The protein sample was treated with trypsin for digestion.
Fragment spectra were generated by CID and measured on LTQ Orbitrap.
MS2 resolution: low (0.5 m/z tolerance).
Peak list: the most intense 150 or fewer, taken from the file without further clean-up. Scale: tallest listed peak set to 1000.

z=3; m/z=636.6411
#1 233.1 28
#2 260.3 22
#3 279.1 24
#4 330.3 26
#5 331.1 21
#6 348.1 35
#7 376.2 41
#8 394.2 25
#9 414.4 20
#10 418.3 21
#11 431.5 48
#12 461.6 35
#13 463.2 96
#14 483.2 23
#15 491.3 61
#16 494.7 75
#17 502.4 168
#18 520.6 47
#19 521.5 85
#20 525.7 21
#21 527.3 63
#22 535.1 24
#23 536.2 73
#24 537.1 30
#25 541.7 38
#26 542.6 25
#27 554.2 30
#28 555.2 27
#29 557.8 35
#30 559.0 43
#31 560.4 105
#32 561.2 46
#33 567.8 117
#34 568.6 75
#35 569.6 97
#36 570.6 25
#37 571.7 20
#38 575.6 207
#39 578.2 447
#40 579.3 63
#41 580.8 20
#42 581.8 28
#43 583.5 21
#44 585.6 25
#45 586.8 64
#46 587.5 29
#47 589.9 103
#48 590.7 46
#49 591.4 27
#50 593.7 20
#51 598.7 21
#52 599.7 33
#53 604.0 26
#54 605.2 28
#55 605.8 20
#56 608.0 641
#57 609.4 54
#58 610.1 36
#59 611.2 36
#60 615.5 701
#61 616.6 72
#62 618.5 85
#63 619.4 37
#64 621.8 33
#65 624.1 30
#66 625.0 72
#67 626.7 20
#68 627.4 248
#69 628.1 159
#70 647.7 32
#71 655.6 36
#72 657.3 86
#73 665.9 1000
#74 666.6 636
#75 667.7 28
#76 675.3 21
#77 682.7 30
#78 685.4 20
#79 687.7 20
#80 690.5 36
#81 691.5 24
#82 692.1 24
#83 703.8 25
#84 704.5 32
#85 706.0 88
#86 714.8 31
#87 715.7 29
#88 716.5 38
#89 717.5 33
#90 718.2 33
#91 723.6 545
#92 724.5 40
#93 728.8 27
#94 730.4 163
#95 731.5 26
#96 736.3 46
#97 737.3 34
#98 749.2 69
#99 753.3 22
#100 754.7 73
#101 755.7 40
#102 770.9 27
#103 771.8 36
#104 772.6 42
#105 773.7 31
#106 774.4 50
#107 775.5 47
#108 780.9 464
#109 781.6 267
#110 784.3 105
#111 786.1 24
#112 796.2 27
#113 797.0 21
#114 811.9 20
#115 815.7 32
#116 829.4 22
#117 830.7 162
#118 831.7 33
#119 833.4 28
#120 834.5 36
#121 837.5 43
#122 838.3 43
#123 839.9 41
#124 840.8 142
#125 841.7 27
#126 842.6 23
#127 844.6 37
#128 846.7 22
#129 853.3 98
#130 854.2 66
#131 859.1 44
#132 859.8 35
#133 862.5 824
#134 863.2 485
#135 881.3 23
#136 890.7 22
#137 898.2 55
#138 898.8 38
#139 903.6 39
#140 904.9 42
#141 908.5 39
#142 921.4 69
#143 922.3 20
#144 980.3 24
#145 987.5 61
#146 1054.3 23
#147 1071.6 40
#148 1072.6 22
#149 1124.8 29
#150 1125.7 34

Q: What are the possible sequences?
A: SPYDDPVM[Oxidation]KEDIANLGK
Conf.: high, 99%
Alternatives: n/a

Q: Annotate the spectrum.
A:
mz,ion
348.1,b_3
463.2,b_4
502.4,y_5
567.8,y_10^2+
575.6,y_15^3+
578.2,b_5
579.3,b_5 iso1
589.9,b_10^2+
608.0,y_16^3+
615.5,y_6
616.6,y_6 iso1
657.3,b_6-H2O
665.9,y_12^2+
675.3,b_6
723.6,y_13^2+
730.4,y_7
731.5,y_7 iso1
774.4,b_7
780.9,y_14^2+
853.3,b_15^2+ or y_15-H2O^2+
862.5,y_15^2+
921.4,b_8
922.3,b_8 iso1